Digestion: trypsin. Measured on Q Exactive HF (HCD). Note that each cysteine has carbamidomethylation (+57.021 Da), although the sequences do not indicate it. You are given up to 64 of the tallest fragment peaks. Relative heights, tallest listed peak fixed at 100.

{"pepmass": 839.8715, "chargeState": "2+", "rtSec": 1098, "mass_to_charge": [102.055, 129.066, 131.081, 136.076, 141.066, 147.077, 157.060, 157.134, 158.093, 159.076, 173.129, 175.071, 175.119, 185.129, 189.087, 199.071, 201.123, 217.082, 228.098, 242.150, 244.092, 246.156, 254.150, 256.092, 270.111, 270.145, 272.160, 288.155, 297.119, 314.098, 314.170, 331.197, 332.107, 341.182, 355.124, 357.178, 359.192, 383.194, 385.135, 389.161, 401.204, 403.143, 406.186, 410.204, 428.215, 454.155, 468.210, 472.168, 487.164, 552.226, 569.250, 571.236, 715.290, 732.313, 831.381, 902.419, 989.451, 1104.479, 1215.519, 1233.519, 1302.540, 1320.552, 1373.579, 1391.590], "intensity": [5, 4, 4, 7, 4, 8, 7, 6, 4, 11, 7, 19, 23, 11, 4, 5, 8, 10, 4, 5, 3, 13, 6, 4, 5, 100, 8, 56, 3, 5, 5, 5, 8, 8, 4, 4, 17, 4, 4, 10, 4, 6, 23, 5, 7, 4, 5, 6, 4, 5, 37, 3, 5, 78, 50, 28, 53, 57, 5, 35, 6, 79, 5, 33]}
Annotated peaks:
y1	175.119
y2	246.156
y3	406.186
y4	569.250
y5	732.313
y6	831.381
y7	902.419
y8	989.451
y9	1104.479
y10	1233.519
y11	1320.552
y12	1391.590
b2	175.071
b3	288.155
b4	359.192
y1-NH3	158.093
y3-NH3	389.161
y4-NH3	552.226
y5-NH3	715.290
y10-H2O	1215.519
y11-H2O	1302.540
y12-H2O	1373.579
b2-H2O	157.060
b3-H2O	270.145
b4-H2O	341.182
b5-H2O	428.215
a2	147.077
a4	331.197
internal AS-CO	131.081
internal AS-H2O	141.066
internal LA-CO	157.134
internal AS	159.076
internal SL-CO	173.129
internal LA	185.129
internal SE-CO	189.087
internal SE-H2O	199.071
internal SL	201.123
internal SE	217.082
internal SLA-H2O	254.150
internal SLA	272.160
internal SED-H2O	314.098
internal SED	332.107
internal LASE	401.204
internal ASED	403.143
internal YYC	487.164
immonium E	102.055
immonium Y	136.076
Putative peptide: SSLASEDSAVYYCAR
Chance of being right: 99%
Mods: only the fixed ones | Calculated monoisotopic mass: 1677.7305 Da | Error: -1.2 ppm | Share of listed intensity explained: 92% | Cleavages seen: 13 of 14 | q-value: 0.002 | Specificity: one end was not made by the enzyme